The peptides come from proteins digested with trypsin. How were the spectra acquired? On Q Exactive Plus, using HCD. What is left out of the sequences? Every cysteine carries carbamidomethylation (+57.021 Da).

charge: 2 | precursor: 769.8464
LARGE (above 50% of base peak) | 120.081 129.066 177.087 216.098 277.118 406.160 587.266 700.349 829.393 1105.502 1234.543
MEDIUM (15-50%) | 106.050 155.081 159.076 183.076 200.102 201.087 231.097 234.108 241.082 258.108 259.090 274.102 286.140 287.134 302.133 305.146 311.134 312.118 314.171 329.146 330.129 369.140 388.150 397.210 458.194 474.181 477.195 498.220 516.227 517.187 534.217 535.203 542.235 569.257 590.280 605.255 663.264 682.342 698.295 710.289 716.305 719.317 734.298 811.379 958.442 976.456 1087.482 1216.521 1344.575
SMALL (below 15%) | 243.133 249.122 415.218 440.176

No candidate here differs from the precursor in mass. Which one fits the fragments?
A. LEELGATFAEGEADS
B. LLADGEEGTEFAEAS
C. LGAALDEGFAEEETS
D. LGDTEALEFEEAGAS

Candidate D.

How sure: near certain, 99%
Explained peaks: 829.393 b8, 587.266 b6, 700.349 b7, 216.098 y3-H2O, 277.118 int(EF), 129.066 int(AG), 1234.543 b11, 120.081 imm F, 1105.502 b10, 406.160 int(EFE), 177.087 y2, 106.050 y1, 302.133 int(TEA), 976.456 b9, 569.257 b6-H2O, 516.227 b5, 159.076 y2-H2O, 259.090 int(EE), 286.140 b3, 330.129 int(EEA), 682.342 b7-H2O, 477.195 int(FEEA), 498.220 b5-H2O, 183.076 int(EA-H2O), 811.379 b8-H2O, 200.102 int(AGA), 287.134 y4-H2O, 258.108 int(EAG), 535.203 int(EFEE), 958.442 b9-H2O, 241.082 int(EE-H2O), 312.118 int(EEA-H2O), 1087.482 b10-H2O, 231.097 int(TE), 388.150 int(EFE-H2O), 234.108 y3, 305.146 y4, 201.087 int(EA), 1216.521 b11-H2O, 329.146 int(EAGA), 1344.575 b13-H2O, 314.171 int(EAL), 274.102 int(GDT), 710.289 y7, 415.218 int(TEAL), 243.133 int(LE), 249.122 int(EF-CO)